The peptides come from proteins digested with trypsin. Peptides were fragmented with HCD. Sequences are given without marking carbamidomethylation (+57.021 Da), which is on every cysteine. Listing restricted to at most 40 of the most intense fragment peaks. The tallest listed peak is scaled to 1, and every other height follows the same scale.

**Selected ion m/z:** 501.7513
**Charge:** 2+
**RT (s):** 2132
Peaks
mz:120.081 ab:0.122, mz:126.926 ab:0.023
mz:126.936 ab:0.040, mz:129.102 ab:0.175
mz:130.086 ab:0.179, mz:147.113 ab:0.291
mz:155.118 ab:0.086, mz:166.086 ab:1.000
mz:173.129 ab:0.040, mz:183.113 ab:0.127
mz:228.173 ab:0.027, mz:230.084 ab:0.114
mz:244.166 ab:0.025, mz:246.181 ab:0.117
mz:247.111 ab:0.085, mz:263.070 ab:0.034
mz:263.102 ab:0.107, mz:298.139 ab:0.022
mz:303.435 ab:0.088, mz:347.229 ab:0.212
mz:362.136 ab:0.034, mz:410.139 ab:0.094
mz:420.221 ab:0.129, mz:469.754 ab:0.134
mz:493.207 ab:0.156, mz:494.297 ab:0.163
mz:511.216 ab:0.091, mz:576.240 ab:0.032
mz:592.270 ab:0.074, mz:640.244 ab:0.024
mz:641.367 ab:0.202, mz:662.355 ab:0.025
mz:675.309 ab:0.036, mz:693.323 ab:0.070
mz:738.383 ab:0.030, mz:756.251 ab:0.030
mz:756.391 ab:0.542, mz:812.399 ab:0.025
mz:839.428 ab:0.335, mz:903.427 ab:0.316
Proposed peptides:
1) VM[Oxidation]DFFTVK	secure
Modified residues: oxidation on M2; Monoisotopic mass: 1001.4892 Da; Precursor error: -1.2 ppm; Matched intensity: 64%; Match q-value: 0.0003; Precursor neutral mass: 1001.488 Da
Marked peaks: [(147.113, "y1"), (246.181, "y2"), (347.229, "y3"), (494.297, "y4"), (641.367, "y5"), (756.391, "y6"), (903.427, "y7"), (247.111, "b2"), (362.136, "b3"), (129.102, "y1-H2O"), (130.086, "y1-NH3"), (738.383, "y6-H2O"), (839.428, "y7-CH4SO"), (183.113, "b2-CH4SO"), (298.139, "b3-CH4SO"), (693.323, "b6-CH4SO"), (469.754, "p-CH4SO++"), (263.070, "int M[Oxidation]D"), (263.102, "int DF"), (410.139, "int M[Oxidation]DF"), (511.216, "int DFFT"), (120.081, "F immonium")]